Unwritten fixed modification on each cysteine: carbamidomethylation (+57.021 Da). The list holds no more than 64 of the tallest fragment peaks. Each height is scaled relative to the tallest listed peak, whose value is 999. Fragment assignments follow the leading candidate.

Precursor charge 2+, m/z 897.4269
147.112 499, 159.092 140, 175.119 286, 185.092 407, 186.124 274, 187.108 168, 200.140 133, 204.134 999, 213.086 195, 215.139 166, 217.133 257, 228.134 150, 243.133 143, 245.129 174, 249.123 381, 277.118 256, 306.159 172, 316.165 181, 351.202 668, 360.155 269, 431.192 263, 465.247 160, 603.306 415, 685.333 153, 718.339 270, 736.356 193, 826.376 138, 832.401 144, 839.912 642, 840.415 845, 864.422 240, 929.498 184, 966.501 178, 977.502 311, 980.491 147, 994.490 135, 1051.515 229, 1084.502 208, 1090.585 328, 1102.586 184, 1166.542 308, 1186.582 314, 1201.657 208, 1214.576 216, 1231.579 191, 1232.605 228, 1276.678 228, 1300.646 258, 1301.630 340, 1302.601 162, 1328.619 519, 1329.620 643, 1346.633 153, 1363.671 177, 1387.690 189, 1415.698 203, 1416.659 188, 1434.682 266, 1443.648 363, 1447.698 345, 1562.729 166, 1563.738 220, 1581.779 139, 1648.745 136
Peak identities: 147.112 is y1+, 204.134 is y2+, 351.202 is y3+, 465.247 is y4+, 685.333 is y6+, 832.401 is y7+, 1232.605 is y10+, 1363.671 is y11+, 1434.682 is y12+, 1581.779 is y13+, 839.912 is y14++, 213.086 is b2+, 360.155 is b3+, 431.192 is b4+, 718.339 is b6+, 1166.542 is b10+, 1329.620 is b11+, 1443.648 is b12+, 186.124 is y2-H2O+, 187.108 is y2-NH3+, 1346.633 is y11-NH3+, 185.092 is a2+, 217.133 is PF-CO internal, 245.129 is PF internal, 316.165 is PFA internal, 603.306 is PFAMR internal, 840.415 is y14++ iso1
Proposed sequence: DPFAMRPFFGYNFGK
Confidence in the match: 0.99
Not ruled out: n/a
Mods: none
Elemental formula: C87H116N20O20S
Monoisotopic mass: 1792.8395 Da
Mass error: -0.2 ppm
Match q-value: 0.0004

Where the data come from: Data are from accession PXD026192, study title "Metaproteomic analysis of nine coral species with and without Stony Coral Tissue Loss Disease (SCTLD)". The proteins underwent trypsin digestion. The instrument in this experiment was Orbitrap Fusion Lumos.